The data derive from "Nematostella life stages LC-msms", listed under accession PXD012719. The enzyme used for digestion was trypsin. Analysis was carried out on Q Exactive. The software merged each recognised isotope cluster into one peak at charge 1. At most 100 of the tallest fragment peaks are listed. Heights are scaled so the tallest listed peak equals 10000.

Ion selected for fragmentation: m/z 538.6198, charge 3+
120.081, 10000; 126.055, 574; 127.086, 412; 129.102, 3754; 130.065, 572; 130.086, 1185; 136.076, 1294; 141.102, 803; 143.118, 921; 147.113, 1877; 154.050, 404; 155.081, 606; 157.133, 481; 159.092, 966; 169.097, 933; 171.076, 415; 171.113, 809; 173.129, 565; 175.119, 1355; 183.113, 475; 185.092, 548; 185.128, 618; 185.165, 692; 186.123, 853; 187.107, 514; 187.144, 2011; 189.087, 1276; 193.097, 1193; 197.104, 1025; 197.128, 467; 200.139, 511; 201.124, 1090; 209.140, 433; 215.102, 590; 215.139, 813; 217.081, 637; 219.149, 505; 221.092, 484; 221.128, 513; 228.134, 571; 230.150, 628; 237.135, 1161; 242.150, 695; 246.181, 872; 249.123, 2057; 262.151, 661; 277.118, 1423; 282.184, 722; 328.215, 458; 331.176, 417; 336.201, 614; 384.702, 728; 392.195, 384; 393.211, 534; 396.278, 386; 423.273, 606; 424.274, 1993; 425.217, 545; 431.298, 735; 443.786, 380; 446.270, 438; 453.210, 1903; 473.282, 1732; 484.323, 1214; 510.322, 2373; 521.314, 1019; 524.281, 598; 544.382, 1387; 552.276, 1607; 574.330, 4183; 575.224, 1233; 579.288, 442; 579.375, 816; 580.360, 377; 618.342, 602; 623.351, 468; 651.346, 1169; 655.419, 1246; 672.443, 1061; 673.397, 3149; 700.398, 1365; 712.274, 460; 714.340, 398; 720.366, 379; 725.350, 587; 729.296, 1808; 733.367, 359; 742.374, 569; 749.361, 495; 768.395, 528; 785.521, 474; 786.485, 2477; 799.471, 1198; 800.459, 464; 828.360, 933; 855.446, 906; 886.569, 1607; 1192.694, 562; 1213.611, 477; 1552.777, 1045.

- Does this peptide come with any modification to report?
  Yes - carbamidomethylation on C1.

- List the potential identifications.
  C[Carbamidomethyl]NSVNPGVIVTGLQR
Estimated confidence: secure

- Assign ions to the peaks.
  175.119: y1 | 473.282: y4 | 574.330: y5 | 575.224: b5 | 673.397: y6 | 712.274: b7-NH3 | 729.296: b7 | 786.485: y7 | 828.360: b8

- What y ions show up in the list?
  y1, y4, y5, y6 and y7.